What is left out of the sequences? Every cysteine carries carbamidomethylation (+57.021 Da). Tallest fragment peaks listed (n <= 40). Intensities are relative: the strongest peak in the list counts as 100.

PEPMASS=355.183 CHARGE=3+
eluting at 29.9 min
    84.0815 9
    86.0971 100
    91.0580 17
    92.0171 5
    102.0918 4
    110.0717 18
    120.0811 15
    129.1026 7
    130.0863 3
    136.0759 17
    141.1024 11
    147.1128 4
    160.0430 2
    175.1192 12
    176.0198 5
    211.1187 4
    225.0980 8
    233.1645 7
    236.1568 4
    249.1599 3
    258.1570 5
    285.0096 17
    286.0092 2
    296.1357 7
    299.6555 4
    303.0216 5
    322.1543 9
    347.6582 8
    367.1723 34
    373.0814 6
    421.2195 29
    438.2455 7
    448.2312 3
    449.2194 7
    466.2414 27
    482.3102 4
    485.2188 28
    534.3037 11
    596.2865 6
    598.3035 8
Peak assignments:
175.1192: y1
322.1543: y2
485.2188: y3
598.3035: y4
299.6555: y4²⁺
225.0980: b2
296.1357: b3
367.1723: b4
466.2414: b5
258.1570: y2-CH4SO
421.2195: y3-CH4SO
534.3037: y4-CH4SO
448.2312: b5-H2O
438.2455: a5
86.0971: L/I immonium
110.0717: H immonium
136.0759: Y immonium
Likeliest peptide: HSAAVLYM[Oxidation]R
Match confidence: almost certain, 99%
Calculated mass: 1062.5280 Da; Share of listed intensity explained: 68%; Cleavages seen: 7 of 8; Measured neutral mass: 1062.527 Da; Order taken from the database: H1-S2

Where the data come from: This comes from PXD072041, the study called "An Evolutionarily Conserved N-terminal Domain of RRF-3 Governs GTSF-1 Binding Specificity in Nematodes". The study's record names Caenorhabditis briggsae and Pristionchus pacificus. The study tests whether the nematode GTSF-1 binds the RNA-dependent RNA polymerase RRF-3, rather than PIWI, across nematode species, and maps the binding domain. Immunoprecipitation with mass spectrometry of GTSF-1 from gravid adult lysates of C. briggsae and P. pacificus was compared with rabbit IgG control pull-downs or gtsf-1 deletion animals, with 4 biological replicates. Recorded for this sample: material: whole animals (gravid adults); genotype: wild type; treatment: IgG control (rabbit IgG); time: adult; extract: immunoprecipitation. enzyme=trypsin. Instrument: Q Exactive Plus; fragmentation: HCD.